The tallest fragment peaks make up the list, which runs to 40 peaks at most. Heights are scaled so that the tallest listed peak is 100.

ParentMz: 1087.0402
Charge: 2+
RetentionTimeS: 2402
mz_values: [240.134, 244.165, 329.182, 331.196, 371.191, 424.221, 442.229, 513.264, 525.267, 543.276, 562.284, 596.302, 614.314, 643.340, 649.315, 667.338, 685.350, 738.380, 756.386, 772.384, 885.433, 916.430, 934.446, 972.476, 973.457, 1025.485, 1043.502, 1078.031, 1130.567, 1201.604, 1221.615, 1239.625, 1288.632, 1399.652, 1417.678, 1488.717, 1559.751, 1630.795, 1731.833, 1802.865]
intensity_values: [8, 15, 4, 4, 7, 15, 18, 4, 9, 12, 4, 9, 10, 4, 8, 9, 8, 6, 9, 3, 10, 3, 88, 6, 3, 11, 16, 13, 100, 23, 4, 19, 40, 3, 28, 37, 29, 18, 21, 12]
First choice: (ac)-AEKATAAAESAPVPSTSGSSSPK, 99%
Modified residues: acetylation on the N-terminus | Chemical formula: C90H149N25O37 | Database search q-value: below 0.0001 | Source protein: H15 domain-containing protein (100120749, A0A7M7GBZ1) | Order not fixed by the main ion series: A1-K3, P12-V13, P14-T16, G18-S20, P22-K23
Fragment matches:
- y2 +PK, 244.165
- y3 +S, 331.196
- y6 +GSS, 562.284
- y7 +S, 649.315
- y10 +PST, 934.446
- y12 +PV, 1130.567
- y13 +A, 1201.604
- y14 +S, 1288.632
- y15 +E, 1417.678
- y16 +A, 1488.717
- y17 +A, 1559.751
- y18 +A, 1630.795
- y19 +T, 1731.833
- y20 +A, 1802.865
- b3 +(ac)-AEK, 371.191
- b4 +A, 442.229
- b5 +T, 543.276
- b6 +A, 614.314
- b7 +A, 685.350
- b8 +A, 756.386
- b9 +E, 885.433
- b11 +SA, 1043.502
- b13 +PV, 1239.625
- y10-H2O, 916.430
- b4-H2O, 424.221
- b5-H2O, 525.267
- b6-H2O, 596.302
- b7-H2O, 667.338
- b8-H2O, 738.380
- b11-H2O, 1025.485
- b13-H2O, 1221.615
- p-H2O^2, 1078.031
- int. EKA, 329.182

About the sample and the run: Sample species: Nasonia vitripennis. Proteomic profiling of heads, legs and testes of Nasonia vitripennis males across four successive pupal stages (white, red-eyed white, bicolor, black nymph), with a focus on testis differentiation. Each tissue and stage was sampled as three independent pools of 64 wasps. Digestion of the proteins employed trypsin. The mass spectrometer used for acquisition was Q Exactive HF.